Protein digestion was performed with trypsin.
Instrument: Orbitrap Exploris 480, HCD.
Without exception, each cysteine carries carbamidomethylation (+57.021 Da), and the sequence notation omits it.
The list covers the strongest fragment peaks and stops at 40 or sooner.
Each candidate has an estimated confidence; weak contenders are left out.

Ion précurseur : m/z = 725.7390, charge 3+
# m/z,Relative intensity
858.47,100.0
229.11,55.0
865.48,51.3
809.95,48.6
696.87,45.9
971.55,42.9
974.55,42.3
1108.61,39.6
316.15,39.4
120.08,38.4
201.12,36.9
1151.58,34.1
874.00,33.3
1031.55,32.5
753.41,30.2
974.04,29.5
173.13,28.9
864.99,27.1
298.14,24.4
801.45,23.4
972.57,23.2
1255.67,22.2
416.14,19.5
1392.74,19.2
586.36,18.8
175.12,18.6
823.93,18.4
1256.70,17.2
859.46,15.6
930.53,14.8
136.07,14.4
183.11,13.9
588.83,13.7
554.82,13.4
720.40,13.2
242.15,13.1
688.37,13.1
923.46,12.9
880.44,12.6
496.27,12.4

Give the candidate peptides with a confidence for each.
LDSLQLLHFHLGSQLANIR (confidence 0.99)

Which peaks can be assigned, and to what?
y8 at 858.47 | b2 at 229.11 | y15-NH3 2+ at 865.48 | y14 2+ at 809.95 | y12 2+ at 696.87 | y9 at 971.55 | y10 at 1108.61 | b3 at 316.15 | immonium F at 120.08 | a2 at 201.12 | y15 2+ at 874.00 | y18 2+ at 1031.55 | y13 2+ at 753.41 | y17 2+ at 974.04 | y15-H2O 2+ at 864.99 | b3-H2O at 298.14 | y7 at 801.45 | y11 at 1255.67 | y12 at 1392.74 | y5 at 586.36 | y1 at 175.12 | y16 2+ at 930.53 | int(LQ) at 242.15 | y12-NH3 2+ at 688.37

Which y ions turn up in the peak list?
y1, y5, y7, y8, y9, y10, y11, y12, y13, y14, y15, y16, y17 and y18.